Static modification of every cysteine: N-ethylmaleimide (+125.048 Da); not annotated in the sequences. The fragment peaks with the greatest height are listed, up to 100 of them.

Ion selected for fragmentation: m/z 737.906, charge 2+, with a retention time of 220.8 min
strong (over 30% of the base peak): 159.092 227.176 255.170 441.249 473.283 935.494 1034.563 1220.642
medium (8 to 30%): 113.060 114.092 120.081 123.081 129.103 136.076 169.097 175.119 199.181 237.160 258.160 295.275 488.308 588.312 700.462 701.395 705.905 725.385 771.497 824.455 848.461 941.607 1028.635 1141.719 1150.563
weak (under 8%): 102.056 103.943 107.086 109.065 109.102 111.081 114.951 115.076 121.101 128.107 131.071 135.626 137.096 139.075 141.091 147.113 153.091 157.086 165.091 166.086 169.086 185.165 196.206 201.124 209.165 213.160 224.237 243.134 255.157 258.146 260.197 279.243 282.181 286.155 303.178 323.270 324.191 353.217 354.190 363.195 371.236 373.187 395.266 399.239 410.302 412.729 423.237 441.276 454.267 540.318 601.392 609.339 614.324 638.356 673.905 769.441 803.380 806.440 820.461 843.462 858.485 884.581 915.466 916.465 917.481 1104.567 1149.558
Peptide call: [Acetyl]-VLWVSFLDGLQR
Reliability: fair, 80%
Alternative assignments: anything else [speculative, 20%]
Observed mass: 1473.797 Da
Peak labels: 175.119 [y1] | 303.178 [y2] | 473.283 [y4] | 588.312 [y5] | 701.395 [y6] | 848.461 [y7] | 935.494 [y8] | 1034.563 [y9] | 1220.642 [y10] | 255.170 [b2] | 441.249 [b3] | 540.318 [b4] | 286.155 [y2-NH3] | 399.239 [y3-NH3] | 917.481 [y8-H2O] | 237.160 [b2-H2O] | 423.237 [b3-H2O] | 609.339 [b5-H2O] | 114.092 [a1] | 227.176 [a2] | 373.187 [int WVS] | 120.081 [imm(F)] | 159.092 [imm(W)]

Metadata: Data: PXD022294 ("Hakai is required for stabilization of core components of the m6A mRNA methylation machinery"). In terms of species, the sample is from Drosophila melanogaster. Cleaved with trypsin. The peptide ions were fragmented by HCD; the mass spectrometer was Q Exactive Plus.